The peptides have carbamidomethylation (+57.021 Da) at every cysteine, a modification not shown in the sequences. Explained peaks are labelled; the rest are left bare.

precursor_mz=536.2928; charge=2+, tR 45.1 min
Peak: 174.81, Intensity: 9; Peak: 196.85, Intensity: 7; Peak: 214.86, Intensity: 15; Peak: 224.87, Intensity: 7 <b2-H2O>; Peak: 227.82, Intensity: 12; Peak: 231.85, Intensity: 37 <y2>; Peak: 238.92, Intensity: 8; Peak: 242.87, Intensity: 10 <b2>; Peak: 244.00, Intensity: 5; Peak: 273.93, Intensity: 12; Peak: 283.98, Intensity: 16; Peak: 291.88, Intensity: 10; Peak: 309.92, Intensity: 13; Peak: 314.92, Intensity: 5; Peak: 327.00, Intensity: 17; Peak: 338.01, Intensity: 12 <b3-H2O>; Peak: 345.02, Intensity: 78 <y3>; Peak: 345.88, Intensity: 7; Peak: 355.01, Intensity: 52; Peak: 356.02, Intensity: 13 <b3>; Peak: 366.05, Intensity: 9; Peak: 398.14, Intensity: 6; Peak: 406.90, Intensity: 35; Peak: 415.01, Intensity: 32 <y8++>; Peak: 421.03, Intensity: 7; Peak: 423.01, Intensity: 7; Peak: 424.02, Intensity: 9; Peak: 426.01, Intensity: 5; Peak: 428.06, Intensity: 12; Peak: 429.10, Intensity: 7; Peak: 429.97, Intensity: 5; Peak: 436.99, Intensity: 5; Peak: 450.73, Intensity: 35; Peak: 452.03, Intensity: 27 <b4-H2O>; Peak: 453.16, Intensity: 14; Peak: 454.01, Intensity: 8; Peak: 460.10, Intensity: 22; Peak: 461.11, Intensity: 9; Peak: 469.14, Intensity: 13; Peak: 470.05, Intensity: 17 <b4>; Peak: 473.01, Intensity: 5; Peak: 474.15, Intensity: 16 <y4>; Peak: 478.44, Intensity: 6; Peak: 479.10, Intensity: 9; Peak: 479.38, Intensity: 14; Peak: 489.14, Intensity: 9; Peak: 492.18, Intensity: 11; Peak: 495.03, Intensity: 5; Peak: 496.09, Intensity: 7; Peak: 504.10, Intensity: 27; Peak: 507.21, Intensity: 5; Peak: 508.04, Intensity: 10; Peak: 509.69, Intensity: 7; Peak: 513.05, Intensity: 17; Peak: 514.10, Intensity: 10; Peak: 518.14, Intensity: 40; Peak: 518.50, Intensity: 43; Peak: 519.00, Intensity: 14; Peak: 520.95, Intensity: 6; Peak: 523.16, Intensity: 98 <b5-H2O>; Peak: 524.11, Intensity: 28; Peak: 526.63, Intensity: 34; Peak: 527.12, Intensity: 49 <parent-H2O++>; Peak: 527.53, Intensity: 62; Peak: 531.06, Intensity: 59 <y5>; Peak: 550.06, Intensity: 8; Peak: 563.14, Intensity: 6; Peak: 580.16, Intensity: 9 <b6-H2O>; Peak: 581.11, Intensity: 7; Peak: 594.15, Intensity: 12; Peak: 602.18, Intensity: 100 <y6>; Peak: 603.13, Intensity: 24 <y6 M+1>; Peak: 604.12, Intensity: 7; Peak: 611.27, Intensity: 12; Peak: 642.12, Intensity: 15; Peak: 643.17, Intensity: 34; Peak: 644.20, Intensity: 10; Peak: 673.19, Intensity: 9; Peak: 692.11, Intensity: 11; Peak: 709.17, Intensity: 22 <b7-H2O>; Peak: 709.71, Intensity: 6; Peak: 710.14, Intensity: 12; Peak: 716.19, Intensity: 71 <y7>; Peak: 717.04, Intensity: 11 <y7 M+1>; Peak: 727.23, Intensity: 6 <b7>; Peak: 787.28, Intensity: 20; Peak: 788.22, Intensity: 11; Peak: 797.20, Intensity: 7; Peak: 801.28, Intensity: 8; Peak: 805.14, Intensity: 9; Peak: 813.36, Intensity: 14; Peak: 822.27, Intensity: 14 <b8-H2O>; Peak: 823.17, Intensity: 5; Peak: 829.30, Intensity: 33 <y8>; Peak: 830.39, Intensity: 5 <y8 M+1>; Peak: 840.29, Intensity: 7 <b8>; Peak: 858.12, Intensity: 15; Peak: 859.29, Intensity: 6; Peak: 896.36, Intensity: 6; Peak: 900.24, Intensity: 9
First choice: ELLNAGEIGR (confidence 99%)
Modifications: none
Calculated mass: 1070.5720 Da
Precursor error: -0.9 ppm
Intensity explained: 43%
Bond coverage: 7 of 9
Neutral mass: 1070.571 Da

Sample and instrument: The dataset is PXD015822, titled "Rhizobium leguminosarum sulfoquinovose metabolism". Species: Rhizobium cf. leguminosarum. Experimental condition: material: whole cell lysate; treatment: sulfoquinovose. enzyme=trypsin. Spectra were recorded on LTQ Orbitrap Elite using CID fragmentation. Fragment tolerance: 0.5 m/z.